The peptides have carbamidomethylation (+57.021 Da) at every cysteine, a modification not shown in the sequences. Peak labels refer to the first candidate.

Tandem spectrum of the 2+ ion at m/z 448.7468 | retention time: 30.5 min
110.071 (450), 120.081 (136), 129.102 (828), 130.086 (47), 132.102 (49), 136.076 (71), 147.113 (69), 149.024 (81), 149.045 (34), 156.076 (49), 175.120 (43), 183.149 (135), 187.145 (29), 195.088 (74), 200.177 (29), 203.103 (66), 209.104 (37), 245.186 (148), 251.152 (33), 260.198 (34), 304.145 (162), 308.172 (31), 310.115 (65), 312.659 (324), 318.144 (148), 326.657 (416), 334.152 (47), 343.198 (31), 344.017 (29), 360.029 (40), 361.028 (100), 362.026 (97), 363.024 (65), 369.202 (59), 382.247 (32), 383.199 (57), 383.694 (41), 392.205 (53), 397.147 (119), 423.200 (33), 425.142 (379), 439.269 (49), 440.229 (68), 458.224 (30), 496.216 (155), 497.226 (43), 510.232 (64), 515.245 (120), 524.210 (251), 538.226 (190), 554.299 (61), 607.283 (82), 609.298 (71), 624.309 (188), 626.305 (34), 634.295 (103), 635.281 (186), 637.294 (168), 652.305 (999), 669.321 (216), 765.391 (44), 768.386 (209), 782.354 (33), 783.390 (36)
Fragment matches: y1 +I = 132.102; y2 +I = 245.186; y3 +H = 382.247; y4 +G = 439.269; y5 +D = 554.299; y6 +D = 669.321; y7 +V = 768.386; b3 +KVD = 343.198; b4 +D = 458.224; b5 +G = 515.245; b6 +H = 652.305; b6^2 = 326.657; b7 +I = 765.391; b7^2 = 383.199; b6-H2O = 634.295; b6-NH3 = 635.281; b6-NH3^2 = 318.144; a2 = 200.177; a6 = 624.309; parent-NH3^2 = 440.229; internal-GH = 195.088; internal-HI = 251.152; internal-GHI = 308.172; internal-DGH = 310.115; internal-DGHI = 423.200; internal-DDGH = 425.142; immonium H = 110.071
ID: KVDDGHII
Match confidence: 99%
Modifications: none
Formula: C39H65N11O13
Calculated monoisotopic mass: 895.4763 Da
Precursor mass error: +3.0 ppm
Intensity explained: 52%
Bond coverage: 7 of 7
Protein: Dehydrogenase/reductase SDR family member 11 (dhrs11b.2, F1QDB3)
Position in protein: 135-142
Species: Danio rerio
Precursor neutral mass: 895.479 Da
Cleavage: one end was not made by the enzyme

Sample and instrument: The sample was taken from Danio rerio. Recorded for this sample: material: gut; genotype: wild type. Cleavage enzyme: trypsin. The mass spectrometer used was Orbitrap Exploris 480, with HCD as the fragmentation method.